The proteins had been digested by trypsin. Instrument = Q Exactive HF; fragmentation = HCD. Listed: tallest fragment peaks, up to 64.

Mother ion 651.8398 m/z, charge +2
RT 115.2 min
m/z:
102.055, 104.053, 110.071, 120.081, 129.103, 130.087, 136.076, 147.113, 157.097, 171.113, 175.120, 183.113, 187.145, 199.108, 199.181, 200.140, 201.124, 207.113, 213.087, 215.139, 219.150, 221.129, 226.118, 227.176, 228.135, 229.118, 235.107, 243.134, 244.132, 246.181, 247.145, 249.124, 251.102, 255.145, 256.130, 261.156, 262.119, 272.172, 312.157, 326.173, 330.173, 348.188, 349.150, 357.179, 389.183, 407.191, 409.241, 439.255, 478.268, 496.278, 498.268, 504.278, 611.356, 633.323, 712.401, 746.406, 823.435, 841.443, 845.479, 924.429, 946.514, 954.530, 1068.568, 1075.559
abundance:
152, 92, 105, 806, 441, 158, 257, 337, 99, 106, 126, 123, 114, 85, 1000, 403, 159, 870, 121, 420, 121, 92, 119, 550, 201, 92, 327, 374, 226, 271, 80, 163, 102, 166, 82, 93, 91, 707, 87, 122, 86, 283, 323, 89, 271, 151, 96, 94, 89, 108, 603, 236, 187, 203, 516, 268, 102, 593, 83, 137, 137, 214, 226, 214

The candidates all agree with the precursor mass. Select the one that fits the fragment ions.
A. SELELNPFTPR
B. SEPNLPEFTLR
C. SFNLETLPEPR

C. Matches (b and y ions) = 2 for A, 1 for B and 10 for C.

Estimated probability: 99%
Labelled peaks: {"y1": 175.120, "y2": 272.172, "y4": 498.268, "y5": 611.356, "y6": 712.401, "y7": 841.443, "y8": 954.530, "y9": 1068.568, "b2": 235.107, "b3": 349.150, "y2-NH3": 255.145, "y6-NH3^2+": 348.188, "y7-H2O": 823.435, "a2": 207.113, "NLE internal": 357.179, "immonium E": 102.055, "immonium F": 120.081}